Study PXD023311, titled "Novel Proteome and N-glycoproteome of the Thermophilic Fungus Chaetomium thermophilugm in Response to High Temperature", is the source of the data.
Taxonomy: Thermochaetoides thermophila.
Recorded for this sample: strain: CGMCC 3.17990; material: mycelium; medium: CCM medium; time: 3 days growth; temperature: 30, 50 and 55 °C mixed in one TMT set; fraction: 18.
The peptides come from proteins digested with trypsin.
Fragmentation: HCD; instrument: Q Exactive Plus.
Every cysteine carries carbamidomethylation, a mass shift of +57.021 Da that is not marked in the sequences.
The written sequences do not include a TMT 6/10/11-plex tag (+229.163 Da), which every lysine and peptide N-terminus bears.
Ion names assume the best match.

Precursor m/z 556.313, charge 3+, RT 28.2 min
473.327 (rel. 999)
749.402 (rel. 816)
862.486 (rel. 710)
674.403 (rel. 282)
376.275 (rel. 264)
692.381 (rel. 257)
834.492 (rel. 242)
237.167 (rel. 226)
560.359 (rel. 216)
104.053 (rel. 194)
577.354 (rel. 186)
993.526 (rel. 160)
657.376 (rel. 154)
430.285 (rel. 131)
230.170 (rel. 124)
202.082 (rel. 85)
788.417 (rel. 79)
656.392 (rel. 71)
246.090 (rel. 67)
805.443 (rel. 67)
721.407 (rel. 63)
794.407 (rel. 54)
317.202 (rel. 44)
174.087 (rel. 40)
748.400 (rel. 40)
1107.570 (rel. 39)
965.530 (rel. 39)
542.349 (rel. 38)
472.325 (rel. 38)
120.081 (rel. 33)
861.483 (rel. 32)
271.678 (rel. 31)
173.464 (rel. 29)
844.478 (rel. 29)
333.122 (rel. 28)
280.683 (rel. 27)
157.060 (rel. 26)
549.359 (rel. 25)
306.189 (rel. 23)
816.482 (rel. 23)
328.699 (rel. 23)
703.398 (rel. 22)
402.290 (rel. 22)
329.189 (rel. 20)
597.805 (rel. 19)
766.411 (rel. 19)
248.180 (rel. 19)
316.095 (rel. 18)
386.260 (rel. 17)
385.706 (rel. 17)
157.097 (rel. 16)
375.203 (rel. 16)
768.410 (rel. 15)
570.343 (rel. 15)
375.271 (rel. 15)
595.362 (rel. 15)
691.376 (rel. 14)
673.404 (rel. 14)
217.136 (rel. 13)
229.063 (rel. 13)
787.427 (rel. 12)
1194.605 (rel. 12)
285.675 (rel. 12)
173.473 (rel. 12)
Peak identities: y1 (376.275), y2 (473.327), y2++ (237.167), y3 (560.359), y3++ (280.683), y4 (674.403), y5 (805.443), b1 (317.202), b2 (430.285), b3 (577.354), b4 (692.381), b5 (749.402), b6 (862.486), b7 (993.526), b8 (1107.570), b9 (1194.605), y3-H2O (542.349), y3-H2O++ (271.678), y4-H2O (656.392), y4-NH3 (657.376), y4-H2O++ (328.699), y4-NH3++ (329.189), y5-H2O (787.427), y5-NH3 (788.417), b6-H2O (844.478), a2 (402.290), a3 (549.359), a5 (721.407), a6 (834.492), a7 (965.530), int NS-CO (174.087), int NS (202.082), int MN (246.090), int MNS (333.122), imm(M) (104.053), imm(F) (120.081), whole tag (230.170)
Candidate: SLFN(deam)GLMNSPK - 0.99
Chemical formula: C69[13C]8H125N15[15N]2O21S; Calculated mass: 1665.9166 Da; Share of listed intensity explained: 91%; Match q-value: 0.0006; From protein: Importin-95 (CTHT_0012280, G0S143); Taxon: Chaetomium thermophilum; Stretches of unproven order: none